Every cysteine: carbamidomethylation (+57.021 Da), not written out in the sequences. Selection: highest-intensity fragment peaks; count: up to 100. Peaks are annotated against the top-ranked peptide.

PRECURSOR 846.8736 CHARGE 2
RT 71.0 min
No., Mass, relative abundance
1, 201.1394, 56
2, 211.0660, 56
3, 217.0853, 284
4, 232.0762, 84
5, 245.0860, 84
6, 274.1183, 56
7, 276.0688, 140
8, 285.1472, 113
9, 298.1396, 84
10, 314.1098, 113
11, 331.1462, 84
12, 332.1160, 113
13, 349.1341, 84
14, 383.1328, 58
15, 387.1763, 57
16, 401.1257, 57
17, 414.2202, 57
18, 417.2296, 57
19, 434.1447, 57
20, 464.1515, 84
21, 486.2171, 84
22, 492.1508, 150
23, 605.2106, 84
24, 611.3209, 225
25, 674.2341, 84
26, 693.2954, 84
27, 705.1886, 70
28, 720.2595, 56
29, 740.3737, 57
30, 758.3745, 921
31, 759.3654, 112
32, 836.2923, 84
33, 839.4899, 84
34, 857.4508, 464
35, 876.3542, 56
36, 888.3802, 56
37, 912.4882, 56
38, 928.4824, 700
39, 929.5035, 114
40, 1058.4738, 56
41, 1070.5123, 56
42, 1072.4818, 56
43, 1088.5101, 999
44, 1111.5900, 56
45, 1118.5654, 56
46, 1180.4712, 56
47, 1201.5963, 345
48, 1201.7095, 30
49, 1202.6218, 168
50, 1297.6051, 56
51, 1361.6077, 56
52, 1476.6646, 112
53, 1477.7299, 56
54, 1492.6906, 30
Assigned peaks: 611.3209 y5, 758.3745 y6, 857.4508 y7, 928.4824 y8, 1088.5101 y9, 1201.5963 y10, 1361.6077 y11, 1476.6646 y12, 217.0853 b2, 836.2923 b7, 740.3737 y6-18, 1070.5123 y9-18, 232.0762 CA internal
Best candidate: SEDCLCAVFSSYVR
How sure: confident
Modified residues: only the fixed ones
Elemental formula: C71H109N19O25S2
Theoretical neutral mass: 1691.7283 Da
Matched intensity: 58%
Bond coverage: 8 of 13
Measured neutral mass: 1691.733 Da
Stretches of unproven order: S1-E2, S10-R14

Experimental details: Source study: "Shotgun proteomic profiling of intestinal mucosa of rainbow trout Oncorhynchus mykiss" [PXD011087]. The sample derives from Oncorhynchus mykiss. Recorded for this sample: material: posterior intestinal mucosa; treatment: Yersinia ruckeri biotype 1 (CSF007-82) bath exposure; time: 3 days post exposure; extract: FASP tryptic digest. The peptides come from proteins digested with trypsin. The instrument used was TripleTOF 5600.